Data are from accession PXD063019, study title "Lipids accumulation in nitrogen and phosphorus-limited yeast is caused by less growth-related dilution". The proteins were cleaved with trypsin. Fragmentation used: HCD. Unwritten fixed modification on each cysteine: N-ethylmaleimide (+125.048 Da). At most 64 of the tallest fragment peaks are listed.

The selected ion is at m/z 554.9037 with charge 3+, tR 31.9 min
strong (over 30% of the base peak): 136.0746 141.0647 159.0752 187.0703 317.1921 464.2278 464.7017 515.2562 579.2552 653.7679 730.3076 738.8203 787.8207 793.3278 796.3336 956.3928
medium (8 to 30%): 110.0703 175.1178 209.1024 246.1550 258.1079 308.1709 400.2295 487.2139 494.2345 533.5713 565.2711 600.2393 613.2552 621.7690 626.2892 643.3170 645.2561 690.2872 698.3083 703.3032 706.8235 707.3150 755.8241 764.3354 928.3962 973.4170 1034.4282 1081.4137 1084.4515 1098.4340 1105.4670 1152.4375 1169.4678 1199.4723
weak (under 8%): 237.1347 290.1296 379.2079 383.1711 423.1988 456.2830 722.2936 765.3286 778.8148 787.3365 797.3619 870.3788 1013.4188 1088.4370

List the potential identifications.
#1 ADAVHACYQDM[+15.9949]AAR, 0.99

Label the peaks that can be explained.
110.0703 is imm(H); 136.0746 is imm(Y); 159.0752 is a_2; 175.1178 is y_1; 187.0703 is b_2; 209.1024 is int. HA; 237.1347 is int. VH; 246.1550 is y_2; 258.1079 is b_3; 290.1296 is y_5++; 308.1709 is int. AVH; 317.1921 is y_3; 379.2079 is int. AVHA; 400.2295 is y_4-CH4SO; 423.1988 is int. DAVH; 464.2278 is y_4; 494.2345 is b_5; 515.2562 is y_5-CH4SO; 533.5713 is p-CH4SO+++; 565.2711 is b_6; 579.2552 is y_5; 600.2393 is b_10++; 621.7690 is y_10-CH4SO++; 643.3170 is y_6-CH4SO; 645.2561 is y_10-NH3++; 653.7679 is y_10++; 690.2872 is y_6-NH3; 703.3032 is y_11++; 706.8235 is y_12-CH4SO++; 707.3150 is y_6; 730.3076 is y_12-NH3++; 738.8203 is y_12++; 764.3354 is y_13-CH4SO++; 765.3286 is a_7; 787.3365 is y_13-H2O++; 787.8207 is y_13-NH3++; 793.3278 is b_7; 796.3336 is y_13++; 870.3788 is y_7; 928.3962 is a_8; 956.3928 is b_8; 1034.4282 is y_8-CH4SO; 1081.4137 is y_8-NH3; 1084.4515 is b_9; 1098.4340 is y_8; 1105.4670 is y_9-CH4SO; 1152.4375 is y_9-NH3; 1169.4678 is y_9; 1199.4723 is b_10